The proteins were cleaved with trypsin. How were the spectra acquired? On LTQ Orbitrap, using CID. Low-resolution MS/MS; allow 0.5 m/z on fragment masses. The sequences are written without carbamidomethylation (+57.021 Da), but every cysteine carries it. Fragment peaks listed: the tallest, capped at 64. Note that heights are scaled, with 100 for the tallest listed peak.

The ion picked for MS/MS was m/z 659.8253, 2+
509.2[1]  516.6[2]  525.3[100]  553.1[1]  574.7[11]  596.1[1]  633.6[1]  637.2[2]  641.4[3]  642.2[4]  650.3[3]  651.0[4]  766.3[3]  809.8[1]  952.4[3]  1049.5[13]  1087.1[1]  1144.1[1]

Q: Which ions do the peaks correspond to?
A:
525.3  y9++
1049.5  y9
574.7  y10++
766.3  y6
952.4  y8
637.2  y5
553.1  b6
509.2  y4

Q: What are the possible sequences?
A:
1) LGVPGEEQYNGR (prob. 0.99)

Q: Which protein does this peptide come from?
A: Thioredoxin reductase (C8U37_106132, A0A2T5IMF8), residues 120 to 131.

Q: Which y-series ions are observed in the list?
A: y4, y5, y6, y8, y9 and y10.